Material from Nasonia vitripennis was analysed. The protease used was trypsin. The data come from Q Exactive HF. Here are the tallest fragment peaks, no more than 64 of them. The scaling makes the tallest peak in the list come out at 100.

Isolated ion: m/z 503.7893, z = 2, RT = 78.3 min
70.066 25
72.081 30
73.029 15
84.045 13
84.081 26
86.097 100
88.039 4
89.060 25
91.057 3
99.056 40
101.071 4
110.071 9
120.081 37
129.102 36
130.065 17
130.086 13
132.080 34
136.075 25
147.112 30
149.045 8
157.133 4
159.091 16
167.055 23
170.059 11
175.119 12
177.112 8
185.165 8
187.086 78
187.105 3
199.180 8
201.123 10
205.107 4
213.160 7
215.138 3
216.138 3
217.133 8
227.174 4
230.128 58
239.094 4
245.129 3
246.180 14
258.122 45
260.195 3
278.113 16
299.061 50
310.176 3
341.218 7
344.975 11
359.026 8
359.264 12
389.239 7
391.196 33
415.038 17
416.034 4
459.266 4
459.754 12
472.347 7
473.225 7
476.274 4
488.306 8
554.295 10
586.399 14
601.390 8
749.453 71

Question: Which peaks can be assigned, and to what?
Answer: imm. V 72.081; imm. K-17 84.081; imm. L/I 86.097; y1-18 129.102; y1-17 130.086; imm. Y 136.075; y1 147.112; imm. W 159.091; a2 230.128; y2 246.180; b2 258.122; internal NLL 341.218; y3 359.264; internal YNL 391.196; y7-17^2 459.754; y4 472.347; y6 749.453

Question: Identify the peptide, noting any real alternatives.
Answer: {"AWYNLLVK": 0.99}

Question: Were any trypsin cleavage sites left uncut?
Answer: The peptide contains none.

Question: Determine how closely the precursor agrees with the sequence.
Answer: Against the calculated m/z of 503.7897, the error is -0.7 ppm.